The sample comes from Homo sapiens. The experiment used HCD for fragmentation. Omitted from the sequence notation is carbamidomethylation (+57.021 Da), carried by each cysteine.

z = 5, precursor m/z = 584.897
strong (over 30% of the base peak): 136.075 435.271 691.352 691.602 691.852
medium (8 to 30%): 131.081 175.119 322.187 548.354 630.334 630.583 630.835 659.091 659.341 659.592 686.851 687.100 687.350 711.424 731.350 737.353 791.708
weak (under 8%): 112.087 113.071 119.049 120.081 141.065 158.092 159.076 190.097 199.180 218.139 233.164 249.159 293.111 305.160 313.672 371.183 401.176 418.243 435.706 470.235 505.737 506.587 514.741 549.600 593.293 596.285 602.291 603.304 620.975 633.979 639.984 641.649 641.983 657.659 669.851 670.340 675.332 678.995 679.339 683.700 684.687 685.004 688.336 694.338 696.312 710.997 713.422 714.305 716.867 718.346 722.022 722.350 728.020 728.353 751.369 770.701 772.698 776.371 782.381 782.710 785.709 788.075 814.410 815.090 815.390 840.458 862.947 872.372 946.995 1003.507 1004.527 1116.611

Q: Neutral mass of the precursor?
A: 2919.449 Da, i.e. (m/z − 1.00728) × 5.

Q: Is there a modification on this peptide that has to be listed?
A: No modifications to list.

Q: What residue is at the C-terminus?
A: R, arginine.

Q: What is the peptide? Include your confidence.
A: GTEDRPTDRPAPPREEIYEYIIFR
Probability: 99%

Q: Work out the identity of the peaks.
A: 112.087 [Imm-R-NH3], 120.081 [Imm-F], 131.081 [a2], 136.075 [Imm-Y], 141.065 [b2-H2O], 158.092 [y1-NH3], 159.076 [b2], 175.119 [y1], 218.139 [y3 2+], 305.160 [y2-NH3], 322.187 [y2], 401.176 [EDR internal], 418.243 [y3-NH3], 435.271 [y3], 470.235 [DRPT internal], 505.737 [b9-H2O 2+], 514.741 [b9 2+], 548.354 [y4], 602.291 [b16 3+], 639.984 [b17 3+], 679.339 [y10-NH3 2+], 683.700 [y16 3+], 694.338 [b18 3+], 711.424 [y5], 737.353 [b19 3+], 788.075 [y19 3+], 791.708 [b20 3+], 840.458 [y6], 862.947 [y13 2+], 872.372 [b8], 946.995 [y15 2+], 1116.611 [y8]

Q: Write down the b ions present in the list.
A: b2, b8, b9, b16, b17, b18, b19 and b20.

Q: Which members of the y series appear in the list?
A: y1, y2, y3, y4, y5, y6, y8, y13, y15, y16 and y19.

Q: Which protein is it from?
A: Protein LSM14 homolog B (LSM14B, Q9BX40), residues 47 to 70.

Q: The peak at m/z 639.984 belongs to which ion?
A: m/z 639.984: b17 3+, the first 17 residues (GTEDRPTDRPAPPREEI), charge 3+.